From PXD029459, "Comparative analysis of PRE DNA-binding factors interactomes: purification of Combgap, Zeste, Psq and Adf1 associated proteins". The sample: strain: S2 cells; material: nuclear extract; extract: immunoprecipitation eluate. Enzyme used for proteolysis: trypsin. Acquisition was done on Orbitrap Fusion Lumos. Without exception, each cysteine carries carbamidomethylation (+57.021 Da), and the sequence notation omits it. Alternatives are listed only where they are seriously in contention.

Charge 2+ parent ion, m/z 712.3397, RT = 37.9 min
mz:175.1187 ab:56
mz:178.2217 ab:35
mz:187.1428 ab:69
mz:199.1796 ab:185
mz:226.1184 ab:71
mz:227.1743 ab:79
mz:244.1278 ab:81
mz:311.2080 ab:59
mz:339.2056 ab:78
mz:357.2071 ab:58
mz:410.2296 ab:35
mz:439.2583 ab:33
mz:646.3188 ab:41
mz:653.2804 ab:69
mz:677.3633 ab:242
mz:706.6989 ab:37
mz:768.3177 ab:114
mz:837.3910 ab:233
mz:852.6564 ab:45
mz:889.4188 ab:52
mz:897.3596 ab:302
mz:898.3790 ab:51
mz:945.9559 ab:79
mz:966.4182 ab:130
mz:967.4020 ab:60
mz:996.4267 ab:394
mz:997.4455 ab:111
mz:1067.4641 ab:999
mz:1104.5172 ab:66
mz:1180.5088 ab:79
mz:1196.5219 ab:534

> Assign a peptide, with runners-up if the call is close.
AATIAVEDTDFDR [99%]

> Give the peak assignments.
175.12 y1, 653.28 y5, 768.32 y6, 897.36 y7, 996.43 y8, 1067.46 y9, 244.13 b3, 357.21 b4, 226.12 b3-H2O, 339.21 b4-H2O